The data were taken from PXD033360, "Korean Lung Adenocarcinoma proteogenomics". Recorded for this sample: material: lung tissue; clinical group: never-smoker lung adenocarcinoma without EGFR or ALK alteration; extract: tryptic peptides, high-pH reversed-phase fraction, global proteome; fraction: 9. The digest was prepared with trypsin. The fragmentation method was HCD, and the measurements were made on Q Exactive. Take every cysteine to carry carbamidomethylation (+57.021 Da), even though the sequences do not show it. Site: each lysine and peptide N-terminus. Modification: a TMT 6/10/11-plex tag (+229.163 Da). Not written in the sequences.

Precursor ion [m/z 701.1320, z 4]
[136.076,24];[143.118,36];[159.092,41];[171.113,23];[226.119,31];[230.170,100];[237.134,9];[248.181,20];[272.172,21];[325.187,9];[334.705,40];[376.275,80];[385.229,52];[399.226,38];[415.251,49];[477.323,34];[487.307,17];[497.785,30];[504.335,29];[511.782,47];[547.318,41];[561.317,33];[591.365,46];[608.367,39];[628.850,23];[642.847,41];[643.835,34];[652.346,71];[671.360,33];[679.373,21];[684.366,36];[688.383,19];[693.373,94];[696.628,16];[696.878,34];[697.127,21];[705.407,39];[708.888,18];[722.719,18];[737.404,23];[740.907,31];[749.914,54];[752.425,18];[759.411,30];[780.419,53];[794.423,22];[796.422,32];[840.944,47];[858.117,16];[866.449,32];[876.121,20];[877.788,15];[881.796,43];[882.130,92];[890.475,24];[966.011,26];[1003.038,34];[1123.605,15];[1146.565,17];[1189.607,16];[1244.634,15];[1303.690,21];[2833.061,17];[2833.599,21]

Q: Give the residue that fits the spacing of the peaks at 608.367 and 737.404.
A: gap=129.037; residue=glutamate (E); residue mass=129.043

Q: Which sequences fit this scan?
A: GQPREPQVYTLPPSREEMTK (confidence 0.99)

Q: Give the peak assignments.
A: 136.08 = imm. Y, 226.12 = int(QP), 230.17 = intact tag, 325.19 = int(PQV), 334.71 = b4++, 376.28 = y1+, 399.23 = b5++, 415.25 = b2+, 477.32 = y2+, 511.78 = b7++, 561.32 = b8++, 608.37 = y3+, 642.85 = b9++, 643.84 = y9-NH3++, 652.35 = y9++, 684.37 = b10-H2O++, 693.37 = b10++, 696.63 = precursor-H2O++++, 696.88 = precursor-NH3++++, 697.13 = precursor-NH3++++ isotope, 708.89 = y10++, 737.40 = y4+, 740.91 = b11-H2O++, 749.91 = b11++, 759.41 = y11++, 780.42 = b5-NH3+, 796.42 = y18+++, 840.94 = y12++, 866.45 = y5+, 890.48 = b14++, 1003.04 = y15++, 1189.61 = y8-NH3+, 1303.69 = y9+

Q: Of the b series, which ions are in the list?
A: b2, b4, b5, b7, b8, b9, b10, b11 and b14.

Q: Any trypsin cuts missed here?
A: 2 skipped, after R4 and R15.